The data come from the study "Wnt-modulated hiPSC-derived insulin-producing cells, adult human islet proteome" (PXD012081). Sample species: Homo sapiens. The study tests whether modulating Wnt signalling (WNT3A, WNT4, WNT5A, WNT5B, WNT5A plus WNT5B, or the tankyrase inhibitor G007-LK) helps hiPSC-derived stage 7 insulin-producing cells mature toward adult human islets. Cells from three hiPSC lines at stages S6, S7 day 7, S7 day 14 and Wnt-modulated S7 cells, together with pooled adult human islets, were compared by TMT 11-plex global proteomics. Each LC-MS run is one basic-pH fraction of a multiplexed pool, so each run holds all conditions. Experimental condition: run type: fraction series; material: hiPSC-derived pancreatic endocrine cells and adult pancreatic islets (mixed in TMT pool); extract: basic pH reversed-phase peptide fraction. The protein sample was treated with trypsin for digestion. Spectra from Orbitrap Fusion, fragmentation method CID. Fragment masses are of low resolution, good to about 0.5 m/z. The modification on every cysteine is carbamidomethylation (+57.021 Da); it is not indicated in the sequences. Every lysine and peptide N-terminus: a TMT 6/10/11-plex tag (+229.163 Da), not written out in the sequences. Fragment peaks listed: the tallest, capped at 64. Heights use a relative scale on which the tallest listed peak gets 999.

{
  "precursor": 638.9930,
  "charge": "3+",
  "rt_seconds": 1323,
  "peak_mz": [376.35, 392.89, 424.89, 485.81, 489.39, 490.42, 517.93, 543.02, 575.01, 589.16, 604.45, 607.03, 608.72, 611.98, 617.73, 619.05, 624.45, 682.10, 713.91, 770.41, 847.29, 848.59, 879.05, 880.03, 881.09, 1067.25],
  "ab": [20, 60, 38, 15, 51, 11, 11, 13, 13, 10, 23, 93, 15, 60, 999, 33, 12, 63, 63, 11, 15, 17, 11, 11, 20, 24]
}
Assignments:
489.39	y2+ +IK
424.89	b5++
713.91	b10++
490.42	y2+ 13C
Sequences that fit:
- M(ox)RAEDGENYDIK, probable, 90%
Elemental formula: C75[13C]8H133N19[15N]2O28S | Theoretical neutral mass: 1913.9559 Da | Taxon: Homo sapiens | Residues the ladder does not order: M1-D5, G6-D10, I11-K12